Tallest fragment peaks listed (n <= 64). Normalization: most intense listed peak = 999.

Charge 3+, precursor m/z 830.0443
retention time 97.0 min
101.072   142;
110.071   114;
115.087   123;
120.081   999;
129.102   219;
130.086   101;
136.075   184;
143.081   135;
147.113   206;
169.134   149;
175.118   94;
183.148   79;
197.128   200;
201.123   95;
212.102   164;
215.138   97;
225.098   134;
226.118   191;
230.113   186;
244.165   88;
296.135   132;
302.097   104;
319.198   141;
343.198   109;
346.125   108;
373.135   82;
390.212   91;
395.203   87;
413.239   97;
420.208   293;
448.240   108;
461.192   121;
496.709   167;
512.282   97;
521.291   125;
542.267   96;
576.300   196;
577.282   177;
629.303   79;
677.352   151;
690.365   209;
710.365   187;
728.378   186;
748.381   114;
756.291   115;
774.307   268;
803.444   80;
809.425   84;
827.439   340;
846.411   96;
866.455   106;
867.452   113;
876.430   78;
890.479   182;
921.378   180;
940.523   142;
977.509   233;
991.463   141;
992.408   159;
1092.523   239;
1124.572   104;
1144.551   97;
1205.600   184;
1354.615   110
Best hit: SHDM[+15.9949]SSLFAAADDFSSLLEETAK
Certainty: 99%
PTMs: oxidation on M4
Molecular formula: C106H162N26O41S
Calculated mass: 2487.1112 Da
Matched intensity: 44%
Bonds covered: 14 of 22
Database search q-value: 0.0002
Protein match: Nucleolar complex protein 1 (Noc1, Q9VTE6)
Protein's organism: Drosophila melanogaster
Observed mass: 2487.111 Da
Matched peaks:
y1: 147.113
y3: 319.198
y4: 448.240
y5: 577.282
y6: 690.365
y7: 803.444
y8: 890.479
y9: 977.509
y10: 1124.572
y12: 1354.615
b2: 225.098
b7: 774.307
b8: 921.378
b8++: 461.192
b9: 992.408
b9++: 496.709
y1-H2O: 129.102
y1-NH3: 130.086
y2-NH3: 201.123
b7-H2O: 756.291
int(ADD): 302.097
int(AADD): 373.135
imm. H: 110.071
imm. F: 120.081

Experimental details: The sample analysed here came from Drosophila melanogaster. Cleaved with trypsin. Spectra were acquired by HCD fragmentation; the instrument was Q Exactive.